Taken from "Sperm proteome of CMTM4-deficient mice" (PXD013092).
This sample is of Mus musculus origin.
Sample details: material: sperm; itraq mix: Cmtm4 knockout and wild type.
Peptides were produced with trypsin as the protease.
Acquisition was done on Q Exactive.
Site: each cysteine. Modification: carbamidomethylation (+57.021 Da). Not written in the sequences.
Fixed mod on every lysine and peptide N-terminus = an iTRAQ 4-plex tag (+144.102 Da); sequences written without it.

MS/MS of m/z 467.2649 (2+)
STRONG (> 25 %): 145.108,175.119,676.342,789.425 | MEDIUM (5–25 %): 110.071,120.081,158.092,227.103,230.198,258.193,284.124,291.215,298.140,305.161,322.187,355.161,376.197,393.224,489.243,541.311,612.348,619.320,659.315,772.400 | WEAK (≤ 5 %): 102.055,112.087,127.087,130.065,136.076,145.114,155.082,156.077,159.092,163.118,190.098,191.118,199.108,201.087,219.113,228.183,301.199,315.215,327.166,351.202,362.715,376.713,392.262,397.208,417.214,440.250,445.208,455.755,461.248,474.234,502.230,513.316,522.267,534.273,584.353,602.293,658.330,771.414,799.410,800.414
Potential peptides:
* LGPEAFR 99%
Modified residues: only the fixed ones
Formula: C40[13C]3H68N11[15N]O11
Precursor mass error: -5.2 ppm
Intensity explained: 66%
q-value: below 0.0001
Order not fixed by the main ion series: none
Marked peaks: 102.055: imm(E), 112.087: imm(R-NH3), 120.081: imm(F), 127.087: internal GP-CO, 145.108: cleaved tag, 155.082: internal GP, 158.092: y1-NH3, 175.119: y1, 191.118: internal AF-CO, 199.108: internal PE-CO, 201.087: internal EA, 219.113: internal AF, 227.103: internal PE, 230.198: a1, 258.193: b1, 284.124: internal GPE, 298.140: internal PEA, 305.161: y2-NH3, 315.215: b2, 322.187: y2, 355.161: internal GPEA, 376.197: y3-NH3, 393.224: y3, 445.208: internal PEAF, 513.316: a4, 522.267: y4, 541.311: b4, 584.353: a5, 602.293: y5-NH3, 612.348: b5, 619.320: y5, 658.330: y6-H2O, 659.315: y6-NH3, 676.342: y6